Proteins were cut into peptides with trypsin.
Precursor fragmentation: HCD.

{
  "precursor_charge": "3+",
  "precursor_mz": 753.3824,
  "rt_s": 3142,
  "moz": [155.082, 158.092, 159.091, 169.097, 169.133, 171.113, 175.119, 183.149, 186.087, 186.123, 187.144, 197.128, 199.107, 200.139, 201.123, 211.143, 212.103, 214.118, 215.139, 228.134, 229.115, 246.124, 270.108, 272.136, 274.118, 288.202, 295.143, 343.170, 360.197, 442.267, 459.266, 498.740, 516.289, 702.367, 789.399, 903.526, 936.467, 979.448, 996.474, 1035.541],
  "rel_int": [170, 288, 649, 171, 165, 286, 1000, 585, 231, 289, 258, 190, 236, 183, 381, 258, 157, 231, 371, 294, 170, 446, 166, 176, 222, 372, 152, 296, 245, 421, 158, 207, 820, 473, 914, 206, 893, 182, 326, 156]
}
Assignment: LTGK(carb)HETADINVFSWGVANR 40%
Fragment annotation: y1-NH3 158.09; W immonium 159.09; internal VA 171.11; y1 175.12; internal AN 186.09; internal NV-CO 186.12; a2 187.14; b2-H2O 197.13; internal IN-CO 200.14; internal NV 214.12; b2 215.14; internal IN 228.13; internal SW-CO 246.12; y2-NH3 272.14; internal SW 274.12; y3-NH3 343.17; y3 360.20; y4 459.27; b9++ 498.74; y5 516.29; y6 702.37; y7 789.40; y8 936.47; b9-NH3 979.45; b9 996.47; y9 1035.54